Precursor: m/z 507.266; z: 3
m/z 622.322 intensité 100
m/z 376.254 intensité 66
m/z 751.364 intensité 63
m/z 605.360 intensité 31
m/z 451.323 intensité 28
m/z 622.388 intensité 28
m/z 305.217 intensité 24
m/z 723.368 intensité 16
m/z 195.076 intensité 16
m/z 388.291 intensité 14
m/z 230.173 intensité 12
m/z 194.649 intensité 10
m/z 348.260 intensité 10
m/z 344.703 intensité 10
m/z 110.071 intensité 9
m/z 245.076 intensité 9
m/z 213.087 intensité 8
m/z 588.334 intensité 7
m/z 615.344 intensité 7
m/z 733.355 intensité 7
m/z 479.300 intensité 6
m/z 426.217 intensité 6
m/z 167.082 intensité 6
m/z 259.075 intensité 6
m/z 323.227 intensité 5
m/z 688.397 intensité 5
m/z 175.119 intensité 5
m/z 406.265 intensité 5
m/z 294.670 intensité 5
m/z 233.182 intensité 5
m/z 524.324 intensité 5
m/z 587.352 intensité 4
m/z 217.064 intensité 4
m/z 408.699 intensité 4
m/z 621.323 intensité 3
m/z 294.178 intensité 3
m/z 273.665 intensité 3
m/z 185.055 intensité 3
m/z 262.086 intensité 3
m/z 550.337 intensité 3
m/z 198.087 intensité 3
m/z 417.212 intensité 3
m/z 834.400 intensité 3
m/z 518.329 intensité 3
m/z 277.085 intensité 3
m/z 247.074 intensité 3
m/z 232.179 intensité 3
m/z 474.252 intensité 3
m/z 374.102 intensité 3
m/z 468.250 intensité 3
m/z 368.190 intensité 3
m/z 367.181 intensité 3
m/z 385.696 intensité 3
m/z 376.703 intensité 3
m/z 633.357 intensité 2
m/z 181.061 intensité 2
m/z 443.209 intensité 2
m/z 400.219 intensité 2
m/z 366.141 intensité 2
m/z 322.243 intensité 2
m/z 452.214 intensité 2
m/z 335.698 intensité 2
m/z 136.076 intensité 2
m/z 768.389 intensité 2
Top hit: [TMTpro]-AMDEM[Oxidation]NGK[TMTpro] - 85%
PTMs: a TMTpro tag on the N-terminus, oxidation on M5 and a TMTpro tag on K8; Calculated monoisotopic mass: 1518.7667 Da; Share of listed intensity explained: 65%; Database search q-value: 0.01; Protein's organism: Homo sapiens; Observed mass: 1518.776 Da; Residues the ladder does not order: M2-D3, N6-G7
Identified fragments: [(245.076, "int DE"), (247.074, "int MD"), (259.075, "int EM[Oxidation]-H2O"), (262.086, "int M[Oxidation]N"), (277.085, "int EM[Oxidation]"), (305.217, "whole tag"), (348.260, "a1+"), (376.254, "b1+"), (376.703, "y4-NH3++"), (451.323, "y1+"), (479.300, "a2+"), (605.360, "y3-NH3+"), (622.322, "b3+"), (622.388, "y3+"), (723.368, "a4+"), (733.355, "b4-H2O+"), (751.364, "b4+"), (834.400, "b5-CH4SO+")]

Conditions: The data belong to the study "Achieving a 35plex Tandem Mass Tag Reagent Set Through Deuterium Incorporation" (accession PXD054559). Species sampled: Homo sapiens. Sample details: material: cells. Proteolysis: trypsin. Fragmentation was carried out by HCD.